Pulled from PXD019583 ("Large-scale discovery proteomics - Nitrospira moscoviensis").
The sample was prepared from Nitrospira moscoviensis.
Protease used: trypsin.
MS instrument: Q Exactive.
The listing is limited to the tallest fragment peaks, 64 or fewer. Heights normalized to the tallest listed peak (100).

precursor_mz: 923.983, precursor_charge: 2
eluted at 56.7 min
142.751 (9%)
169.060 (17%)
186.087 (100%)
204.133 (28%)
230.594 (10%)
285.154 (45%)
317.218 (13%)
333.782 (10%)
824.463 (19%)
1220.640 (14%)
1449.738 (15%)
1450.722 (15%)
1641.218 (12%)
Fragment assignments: 169.06 b2-NH3, 186.09 b2, 204.13 y2, 285.15 b3, 317.22 y3, 824.46 y8, 1220.64 y12, 1449.74 y15
What it could be:
* GQVLGDGPAIDHGELALGK, 90%
Mods: none | Molecular formula: C80H131N23O27 | Theoretical neutral mass: 1845.9585 Da | Matched intensity: 82% | Backbone bonds with an ion: 7 of 18 | Source protein: DNA-directed RNA polymerase subunit beta (rpoB, A0A0K2GAJ6) | Protein's organism: Nitrospira moscoviensis | Observed mass: 1845.951 Da | Order not fixed by the main ion series: G1-Q2, G5-G7, P8-D11, H12-A16, G18-K19